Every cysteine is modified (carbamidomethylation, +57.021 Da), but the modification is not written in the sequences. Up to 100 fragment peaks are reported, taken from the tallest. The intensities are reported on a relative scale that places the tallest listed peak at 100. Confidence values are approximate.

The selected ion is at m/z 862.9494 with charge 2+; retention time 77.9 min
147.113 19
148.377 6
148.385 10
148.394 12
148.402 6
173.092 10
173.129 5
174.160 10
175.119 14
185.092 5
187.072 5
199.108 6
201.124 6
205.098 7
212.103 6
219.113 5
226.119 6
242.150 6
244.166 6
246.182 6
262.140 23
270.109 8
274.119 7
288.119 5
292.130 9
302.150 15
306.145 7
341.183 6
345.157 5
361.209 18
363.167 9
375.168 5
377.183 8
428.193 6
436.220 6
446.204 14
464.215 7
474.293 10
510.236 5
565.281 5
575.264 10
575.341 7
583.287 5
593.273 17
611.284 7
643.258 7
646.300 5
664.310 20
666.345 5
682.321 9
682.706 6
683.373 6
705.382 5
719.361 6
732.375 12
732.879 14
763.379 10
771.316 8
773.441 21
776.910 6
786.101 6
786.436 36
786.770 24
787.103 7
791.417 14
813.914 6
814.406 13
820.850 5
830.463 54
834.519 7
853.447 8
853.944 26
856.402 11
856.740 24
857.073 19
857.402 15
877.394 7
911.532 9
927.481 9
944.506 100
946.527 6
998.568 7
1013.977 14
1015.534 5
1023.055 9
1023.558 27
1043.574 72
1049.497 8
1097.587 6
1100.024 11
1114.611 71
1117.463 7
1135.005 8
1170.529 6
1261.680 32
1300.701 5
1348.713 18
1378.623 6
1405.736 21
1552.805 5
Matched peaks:
147.113  y1 +K
262.140  y2 +D
361.209  y3 +V
474.293  y4 +L
575.341  y5 +T
773.441  y7 +PT
830.463  y8 +G
944.506  y9 +N
1043.574  y10 +V
1114.611  y11 +A
1261.680  y12 +F
1348.713  y13 +S
1405.736  y14 +G
1552.805  y15 +F
776.910  y15²⁺
173.092  b2 +AT
377.183  b4 +FG
464.215  b5 +S
611.284  b6 +F
682.321  b7 +A
1049.497  b11
927.481  y9-NH3
1097.587  y11-NH3
666.345  y13-NH3²⁺
302.150  b3-H2O
446.204  b5-H2O
593.273  b6-H2O
664.310  b7-H2O
763.379  b8-H2O
436.220  a5
583.287  a6
853.944  precursor-H2O²⁺
199.108  int(PT)
205.098  int(FG)
219.113  int(FA)
274.119  int(FGS-H2O)
292.130  int(FGS)
306.145  int(TFG)
363.167  int(GSFA)
Match: ATFGSFAVNGPTTLVDK
Chance of being right: 99%
Calculated monoisotopic mass: 1723.8781 Da
Bond coverage: 15 of 16
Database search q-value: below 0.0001
Precursor neutral mass: 1723.884 Da
Order taken from the database: A1-T2

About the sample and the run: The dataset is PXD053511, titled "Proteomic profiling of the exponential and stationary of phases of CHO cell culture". The origin of the sample is Cricetulus griseus. Sample details: strain: CHO-K1GS (non-antibody producing); material: cell pellet; medium: CD FortiCHO with 4 mM L-glutamine; treatment: cycloheximide before harvest; dose: 100 µg/ml for 5 min; time: 96 h (exponential phase). Protease for the digest: trypsin. The instrument was Orbitrap Eclipse, and the fragmentation method was HCD.